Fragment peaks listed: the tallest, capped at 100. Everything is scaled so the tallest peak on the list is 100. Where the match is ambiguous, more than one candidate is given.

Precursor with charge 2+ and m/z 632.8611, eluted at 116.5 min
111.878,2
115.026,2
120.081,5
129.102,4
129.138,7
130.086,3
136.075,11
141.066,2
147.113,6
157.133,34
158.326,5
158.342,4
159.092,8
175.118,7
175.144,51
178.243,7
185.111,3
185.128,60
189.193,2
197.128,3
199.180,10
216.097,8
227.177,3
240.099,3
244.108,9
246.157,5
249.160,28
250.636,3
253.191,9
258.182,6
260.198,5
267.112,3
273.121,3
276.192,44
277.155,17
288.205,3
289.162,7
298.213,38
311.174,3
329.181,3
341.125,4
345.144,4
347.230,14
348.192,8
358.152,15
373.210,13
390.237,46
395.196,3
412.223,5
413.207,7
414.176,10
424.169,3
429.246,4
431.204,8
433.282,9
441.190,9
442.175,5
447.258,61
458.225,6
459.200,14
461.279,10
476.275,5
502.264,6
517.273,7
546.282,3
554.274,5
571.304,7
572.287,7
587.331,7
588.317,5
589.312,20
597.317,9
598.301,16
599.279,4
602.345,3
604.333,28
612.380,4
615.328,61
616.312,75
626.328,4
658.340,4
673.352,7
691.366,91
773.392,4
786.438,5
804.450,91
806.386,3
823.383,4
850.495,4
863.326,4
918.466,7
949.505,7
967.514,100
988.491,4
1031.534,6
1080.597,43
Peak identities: y1 +K 147.113, y2 +L 260.198, y3 +S 347.230, y4 +E 476.275, y6 +GA 604.333, y7 +S 691.366, y8 +L 804.450, y9 +Y 967.514, y10 +L 1080.597, b2 +AL 185.128, b3 +L 298.213, b4 +Y 461.279, y1-H2O 129.102, y1-NH3 130.086, y7-H2O 673.352, y8-H2O 786.438, y9-H2O 949.505, a2 157.133, a4 433.282, internal LL-CO 199.180, internal SGA 216.097, internal LL 227.177, internal LY-CO 249.160, internal LY 277.155, internal LSGA 329.181, internal SGAE 345.144, imm(Y) 136.075
Leading candidate: ALLYLSGAESLK [0.99]
Modified residues: none | Elemental formula: C58H97N13O18 | Calculated mass: 1263.7075 Da | Precursor mass error: +0.2 ppm | Explained intensity: 48% | Cleavages seen: 9 of 11 | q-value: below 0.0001 | Neutral mass: 1263.708 Da

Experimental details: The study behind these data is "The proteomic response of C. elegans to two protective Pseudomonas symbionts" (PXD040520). The sample under study is from Caenorhabditis elegans. Conditions of this sample: material: whole body; genotype: wild type; treatment: Pseudomonas lurida MYb11; time: 12 h post L4 (young adult); medium: peptone-free medium plates. Proteins were digested with trypsin. Fragmentation was carried out by HCD, with Orbitrap Fusion Lumos as the instrument.